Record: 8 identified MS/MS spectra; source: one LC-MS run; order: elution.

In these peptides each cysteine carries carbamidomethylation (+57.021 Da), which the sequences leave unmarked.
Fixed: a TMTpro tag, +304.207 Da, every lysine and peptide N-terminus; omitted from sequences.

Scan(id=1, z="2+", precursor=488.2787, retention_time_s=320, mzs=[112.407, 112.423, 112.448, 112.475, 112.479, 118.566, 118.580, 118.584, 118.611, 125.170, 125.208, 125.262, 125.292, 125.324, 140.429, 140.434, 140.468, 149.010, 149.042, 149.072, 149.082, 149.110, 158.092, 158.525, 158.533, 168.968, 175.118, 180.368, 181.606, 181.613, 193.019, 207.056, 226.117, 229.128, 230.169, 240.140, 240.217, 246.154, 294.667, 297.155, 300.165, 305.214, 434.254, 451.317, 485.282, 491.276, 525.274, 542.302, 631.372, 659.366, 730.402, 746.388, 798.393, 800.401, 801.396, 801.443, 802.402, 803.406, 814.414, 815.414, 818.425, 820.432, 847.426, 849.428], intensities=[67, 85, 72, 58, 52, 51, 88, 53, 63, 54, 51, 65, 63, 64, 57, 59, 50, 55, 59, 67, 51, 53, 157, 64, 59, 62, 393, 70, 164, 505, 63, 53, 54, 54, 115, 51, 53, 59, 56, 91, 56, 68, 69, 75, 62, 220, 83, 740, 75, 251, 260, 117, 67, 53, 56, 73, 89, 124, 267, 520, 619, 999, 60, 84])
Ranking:
- EGPAAAR (0.95)
Neutral mass: 974.543 Da
Annotation:
- 158.092: y1-NH3
- 175.118: y1
- 226.117: int(GPA)
- 229.128: y2-NH3
- 246.154: y2
- 297.155: int(GPAA)
- 300.165: y3-NH3
- 305.214: whole tag
- 434.254: b1
- 485.282: y5
- 491.276: b2
- 525.274: y6-NH3
- 542.302: y6
- 631.372: a4
- 659.366: b4
- 730.402: b5
- 801.443: b6

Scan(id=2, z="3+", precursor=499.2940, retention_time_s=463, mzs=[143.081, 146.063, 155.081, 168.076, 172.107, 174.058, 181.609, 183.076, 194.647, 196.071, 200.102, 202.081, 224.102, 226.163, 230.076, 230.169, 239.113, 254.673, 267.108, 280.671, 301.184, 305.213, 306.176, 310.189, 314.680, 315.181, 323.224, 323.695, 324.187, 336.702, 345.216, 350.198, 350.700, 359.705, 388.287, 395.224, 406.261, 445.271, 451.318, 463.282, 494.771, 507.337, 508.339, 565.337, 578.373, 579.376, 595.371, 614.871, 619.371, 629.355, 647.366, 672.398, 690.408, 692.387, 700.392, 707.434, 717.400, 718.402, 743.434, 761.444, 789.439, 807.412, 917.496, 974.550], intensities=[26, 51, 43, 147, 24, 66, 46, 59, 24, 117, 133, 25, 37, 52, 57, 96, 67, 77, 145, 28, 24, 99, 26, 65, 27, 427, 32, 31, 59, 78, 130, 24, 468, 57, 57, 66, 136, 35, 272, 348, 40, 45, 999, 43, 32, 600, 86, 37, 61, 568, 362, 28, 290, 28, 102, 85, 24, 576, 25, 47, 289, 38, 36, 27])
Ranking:
- TGPSAAQAGK (0.99)
Neutral mass: 1494.860 Da
Annotation:
- 143.081: int(AA)
- 155.081: int(GP)
- 172.107: int(AQ-CO)
- 200.102: int(AQ)
- 226.163: y1^2+
- 254.673: y2^2+
- 305.213: whole tag
- 406.261: b1
- 445.271: b2-H2O
- 451.318: y1
- 463.282: b2
- 508.339: y2
- 579.376: y3
- 619.371: a4
- 629.355: b4-H2O
- 647.366: b4
- 690.408: y4-NH3
- 700.392: b5-H2O
- 707.434: y4
- 718.402: b5
- 761.444: y5-NH3
- 789.439: b6
- 917.496: b7

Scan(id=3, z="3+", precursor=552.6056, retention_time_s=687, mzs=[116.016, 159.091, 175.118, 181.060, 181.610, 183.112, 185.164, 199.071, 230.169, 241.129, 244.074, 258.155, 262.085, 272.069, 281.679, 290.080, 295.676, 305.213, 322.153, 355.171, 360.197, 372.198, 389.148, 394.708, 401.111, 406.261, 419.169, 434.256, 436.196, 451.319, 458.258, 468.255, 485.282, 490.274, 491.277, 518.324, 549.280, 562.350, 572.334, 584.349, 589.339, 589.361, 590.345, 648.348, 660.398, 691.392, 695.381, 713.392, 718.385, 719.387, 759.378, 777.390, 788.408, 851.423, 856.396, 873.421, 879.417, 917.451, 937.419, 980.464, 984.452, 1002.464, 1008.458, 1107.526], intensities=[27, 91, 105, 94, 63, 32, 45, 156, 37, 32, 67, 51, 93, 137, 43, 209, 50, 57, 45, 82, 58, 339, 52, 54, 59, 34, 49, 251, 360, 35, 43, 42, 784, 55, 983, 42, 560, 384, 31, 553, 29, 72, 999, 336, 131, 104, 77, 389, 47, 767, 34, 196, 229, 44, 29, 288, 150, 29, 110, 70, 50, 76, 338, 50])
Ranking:
- EGVECEVINM(+15.99)R (0.99)
Neutral mass: 1654.795 Da
Annotation:
- 175.118: y1
- 258.155: y2-CH4SO
- 262.085: int(NM(+15.99))
- 272.069: int(EC-H2O)
- 290.080: int(EC)
- 305.213: whole tag
- 322.153: y2
- 372.198: y3-CH4SO
- 389.148: int(VEC)
- 406.261: a1
- 419.169: y3-NH3
- 434.256: b1
- 436.196: y3
- 485.282: y4-CH4SO
- 491.277: b2
- 549.280: y4
- 562.350: a3
- 572.334: b3-H2O
- 584.349: y5-CH4SO
- 590.345: b3
- 648.348: y5
- 691.392: a4
- 713.392: y6-CH4SO
- 719.387: b4
- 759.378: y6-H2O
- 777.390: y6
- 851.423: a5
- 873.421: y7-CH4SO
- 879.417: b5
- 937.419: y7
- 980.464: a6
- 1002.464: y8-CH4SO
- 1008.458: b6
- 1107.526: b7

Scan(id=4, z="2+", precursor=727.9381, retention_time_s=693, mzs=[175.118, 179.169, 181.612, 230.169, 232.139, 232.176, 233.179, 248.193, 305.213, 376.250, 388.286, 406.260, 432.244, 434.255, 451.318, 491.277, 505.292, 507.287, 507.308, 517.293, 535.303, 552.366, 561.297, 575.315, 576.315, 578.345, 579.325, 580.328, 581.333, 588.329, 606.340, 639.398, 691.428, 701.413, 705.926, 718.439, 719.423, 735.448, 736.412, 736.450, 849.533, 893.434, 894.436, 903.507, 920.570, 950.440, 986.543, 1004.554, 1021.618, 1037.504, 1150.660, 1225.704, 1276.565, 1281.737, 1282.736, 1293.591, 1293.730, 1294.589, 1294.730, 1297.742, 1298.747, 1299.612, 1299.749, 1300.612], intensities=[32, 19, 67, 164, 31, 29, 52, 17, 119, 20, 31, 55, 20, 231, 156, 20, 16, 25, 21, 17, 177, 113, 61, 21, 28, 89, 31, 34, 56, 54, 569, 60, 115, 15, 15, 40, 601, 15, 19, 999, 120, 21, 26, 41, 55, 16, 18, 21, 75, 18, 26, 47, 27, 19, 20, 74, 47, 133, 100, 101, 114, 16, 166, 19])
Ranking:
- ETALPSTK (0.99)
Neutral mass: 1453.862 Da
Annotation:
- 305.213: whole tag
- 406.260: a1
- 434.255: b1
- 451.318: y1
- 507.308: a2
- 517.293: b2-H2O
- 535.303: b2
- 552.366: y2
- 578.345: a3
- 588.329: b3-H2O
- 606.340: b3
- 639.398: y3
- 691.428: a4
- 701.413: b4-H2O
- 718.439: y4-H2O
- 719.423: b4
- 736.450: y4
- 849.533: y5
- 903.507: b6
- 920.570: y6
- 986.543: b7-H2O
- 1004.554: b7
- 1021.618: y7

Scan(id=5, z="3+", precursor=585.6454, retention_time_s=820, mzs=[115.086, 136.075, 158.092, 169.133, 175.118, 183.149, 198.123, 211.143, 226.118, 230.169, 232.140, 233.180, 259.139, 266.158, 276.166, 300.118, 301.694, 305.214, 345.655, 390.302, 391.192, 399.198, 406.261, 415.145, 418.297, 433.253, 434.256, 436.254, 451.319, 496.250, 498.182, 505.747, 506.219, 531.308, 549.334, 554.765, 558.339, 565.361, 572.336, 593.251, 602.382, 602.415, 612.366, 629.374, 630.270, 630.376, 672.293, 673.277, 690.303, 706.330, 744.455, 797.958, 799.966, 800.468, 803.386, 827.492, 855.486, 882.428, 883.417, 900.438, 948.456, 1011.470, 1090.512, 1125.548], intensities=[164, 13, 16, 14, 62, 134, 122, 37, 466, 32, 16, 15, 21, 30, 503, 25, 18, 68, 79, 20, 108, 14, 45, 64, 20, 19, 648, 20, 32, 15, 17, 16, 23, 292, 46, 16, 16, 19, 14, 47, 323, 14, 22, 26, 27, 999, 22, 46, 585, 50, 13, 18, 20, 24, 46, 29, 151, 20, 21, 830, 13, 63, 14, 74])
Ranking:
- EPVPQPLPSDDTR (0.99)
Neutral mass: 1753.914 Da
Annotation:
- 158.092: y1-NH3
- 175.118: y1
- 183.149: int(PL-CO)
- 198.123: int(PQ-CO)
- 211.143: int(PL)
- 226.118: int(PQ)
- 259.139: y2-NH3
- 276.166: y2
- 300.118: int(PSD)
- 305.214: whole tag
- 345.655: y6^2+
- 391.192: y3
- 406.261: a1
- 415.145: int(PSDD)
- 434.256: b1
- 436.254: int(PQPL)
- 505.747: y9-H2O^2+
- 506.219: y4
- 531.308: b2
- 554.765: y10-NH3^2+
- 593.251: y5
- 602.382: a3
- 612.366: b3-H2O
- 630.376: b3
- 672.293: y6-H2O
- 673.277: y6-NH3
- 690.303: y6
- 803.386: y7
- 827.492: a5
- 855.486: b5
- 882.428: y8-H2O
- 883.417: y8-NH3
- 900.438: y8
- 1011.470: y9-NH3
- 1125.548: y10

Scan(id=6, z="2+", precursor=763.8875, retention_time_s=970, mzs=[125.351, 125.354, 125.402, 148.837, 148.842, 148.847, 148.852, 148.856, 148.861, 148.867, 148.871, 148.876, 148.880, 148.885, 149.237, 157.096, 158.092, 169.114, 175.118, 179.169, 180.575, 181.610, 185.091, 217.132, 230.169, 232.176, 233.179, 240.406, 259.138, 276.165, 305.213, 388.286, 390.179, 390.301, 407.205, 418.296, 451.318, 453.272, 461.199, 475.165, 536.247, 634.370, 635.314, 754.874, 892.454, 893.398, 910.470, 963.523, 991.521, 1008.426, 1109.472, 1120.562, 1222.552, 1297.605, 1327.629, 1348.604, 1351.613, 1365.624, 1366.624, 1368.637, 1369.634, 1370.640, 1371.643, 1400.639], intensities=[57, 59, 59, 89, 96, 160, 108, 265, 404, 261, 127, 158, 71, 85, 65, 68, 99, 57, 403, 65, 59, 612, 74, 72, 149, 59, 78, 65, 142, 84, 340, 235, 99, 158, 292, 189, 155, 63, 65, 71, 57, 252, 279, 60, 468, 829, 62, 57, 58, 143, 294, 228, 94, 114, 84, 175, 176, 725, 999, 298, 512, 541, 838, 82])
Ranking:
- LTDEEVEMTR (0.99)
Neutral mass: 1525.760 Da
Annotation:
- 158.092: y1-NH3
- 175.118: y1
- 259.138: y2-NH3
- 276.165: y2
- 305.213: whole tag
- 390.179: y3-NH3
- 390.301: a1
- 407.205: y3
- 418.296: b1
- 475.165: int(TDEE)
- 536.247: y4
- 634.370: b3
- 635.314: y5
- 754.874: precursor-H2O^2+
- 892.454: b5
- 893.398: y7
- 963.523: a6
- 991.521: b6
- 1008.426: y8
- 1109.472: y9
- 1120.562: b7

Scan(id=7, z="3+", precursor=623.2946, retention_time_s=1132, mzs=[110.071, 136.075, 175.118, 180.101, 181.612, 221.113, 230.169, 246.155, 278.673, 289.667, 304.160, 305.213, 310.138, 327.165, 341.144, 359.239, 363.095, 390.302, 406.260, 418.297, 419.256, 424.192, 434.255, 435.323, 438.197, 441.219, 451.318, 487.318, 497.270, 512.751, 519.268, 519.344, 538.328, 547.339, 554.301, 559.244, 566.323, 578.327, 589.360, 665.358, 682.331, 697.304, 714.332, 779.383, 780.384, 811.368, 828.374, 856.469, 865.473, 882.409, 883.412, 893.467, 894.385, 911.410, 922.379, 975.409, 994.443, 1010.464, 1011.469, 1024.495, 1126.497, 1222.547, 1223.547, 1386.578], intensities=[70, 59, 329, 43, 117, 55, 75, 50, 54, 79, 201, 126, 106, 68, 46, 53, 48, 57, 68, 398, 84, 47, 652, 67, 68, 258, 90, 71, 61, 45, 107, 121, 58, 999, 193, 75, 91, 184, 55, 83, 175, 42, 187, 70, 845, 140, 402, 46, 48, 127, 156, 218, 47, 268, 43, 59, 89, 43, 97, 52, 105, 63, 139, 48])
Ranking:
- LCSDLM(+15.99)NCLHER (0.99)
Neutral mass: 1866.862 Da
Annotation:
- 110.071: imm(H)
- 175.118: y1
- 221.113: y3^2+
- 304.160: y2
- 305.213: whole tag
- 363.095: int(CSD)
- 390.302: a1
- 418.297: b1
- 424.192: y3-NH3
- 441.219: y3
- 554.301: y4
- 578.327: b2
- 665.358: b3
- 697.304: y5-NH3
- 714.332: y5
- 780.384: b4
- 828.374: y6
- 865.473: a5
- 893.467: b5
- 911.410: y7-CH4SO
- 975.409: y7
- 1024.495: y8-CH4SO
- 1386.578: y11-CH4SO

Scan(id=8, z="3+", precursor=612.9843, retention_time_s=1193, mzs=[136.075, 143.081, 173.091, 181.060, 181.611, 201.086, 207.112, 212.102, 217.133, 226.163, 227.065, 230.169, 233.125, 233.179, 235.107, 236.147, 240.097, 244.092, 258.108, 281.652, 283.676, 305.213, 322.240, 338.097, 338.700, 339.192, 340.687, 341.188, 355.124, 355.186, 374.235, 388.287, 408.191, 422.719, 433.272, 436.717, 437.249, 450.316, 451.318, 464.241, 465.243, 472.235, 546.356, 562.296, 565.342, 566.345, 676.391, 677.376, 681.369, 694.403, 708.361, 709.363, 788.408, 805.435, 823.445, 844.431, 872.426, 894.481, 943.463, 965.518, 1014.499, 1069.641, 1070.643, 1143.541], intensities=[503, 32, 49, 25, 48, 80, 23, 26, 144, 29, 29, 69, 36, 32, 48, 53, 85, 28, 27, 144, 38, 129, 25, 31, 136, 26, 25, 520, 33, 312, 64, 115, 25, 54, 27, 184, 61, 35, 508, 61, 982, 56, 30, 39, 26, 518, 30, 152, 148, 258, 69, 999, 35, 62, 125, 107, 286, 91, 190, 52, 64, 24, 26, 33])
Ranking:
- CPFYAAEQDK (0.99)
Neutral mass: 1835.931 Da
Annotation:
- 136.075: imm(Y)
- 143.081: int(AA)
- 173.091: int(AE-CO)
- 201.086: int(AE)
- 207.112: int(YA-CO)
- 226.163: y1^2+
- 235.107: int(YA)
- 240.097: int(EQ-H2O)
- 244.092: int(QD)
- 258.108: int(EQ)
- 283.676: y2^2+
- 305.213: whole tag
- 338.700: y3-H2O^2+
- 339.192: y3-NH3^2+
- 408.191: int(PFY)
- 437.249: a1
- 451.318: y1
- 465.243: b1
- 562.296: b2
- 566.345: y2
- 676.391: y3-H2O
- 677.376: y3-NH3
- 681.369: a3
- 694.403: y3
- 709.363: b3
- 805.435: y4-H2O
- 823.445: y4
- 844.431: a4
- 872.426: b4
- 894.481: y5
- 943.463: b5
- 965.518: y6
- 1014.499: b6
- 1143.541: b7

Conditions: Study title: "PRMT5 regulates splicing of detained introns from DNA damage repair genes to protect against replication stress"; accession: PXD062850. Origin (species): Homo sapiens. Urea lysis, reduction and alkylation, chloroform-methanol precipitation, LysC/trypsin digestion, TMT labelling, basic pH reversed-phase fractionation (96 concatenated to 24, 12 analysed), LC-MS/MS on Orbitrap Eclipse. Peptides were generated by digestion with trypsin. Precursors were fragmented using HCD; instrument: Orbitrap Eclipse.